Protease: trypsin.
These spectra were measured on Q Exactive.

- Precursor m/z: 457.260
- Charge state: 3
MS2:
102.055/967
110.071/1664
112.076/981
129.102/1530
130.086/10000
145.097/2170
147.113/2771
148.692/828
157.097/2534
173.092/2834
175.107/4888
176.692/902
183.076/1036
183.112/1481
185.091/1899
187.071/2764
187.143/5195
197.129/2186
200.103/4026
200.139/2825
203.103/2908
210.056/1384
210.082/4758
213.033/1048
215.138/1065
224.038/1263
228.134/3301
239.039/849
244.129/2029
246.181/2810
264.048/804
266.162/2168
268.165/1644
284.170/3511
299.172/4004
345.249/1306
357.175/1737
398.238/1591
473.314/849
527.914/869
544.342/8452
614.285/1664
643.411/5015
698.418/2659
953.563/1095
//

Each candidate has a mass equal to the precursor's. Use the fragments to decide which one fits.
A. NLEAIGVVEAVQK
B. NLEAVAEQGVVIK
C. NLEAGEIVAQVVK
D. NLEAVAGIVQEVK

C fits best. b and y ions matched: 3 for A, 4 for B, 9 for C and 4 for D.

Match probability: 99%
Peaks accounted for:
imm. E	102.055
y1-H2O	129.102
y1-NH3	130.086
y1	147.113
a2	200.139
b2	228.134
y2	246.181
int. VAQ	299.172
y3	345.249
b3	357.175
int. VAQV	398.238
y4	473.314
y5	544.342
b6	614.285
y6	643.411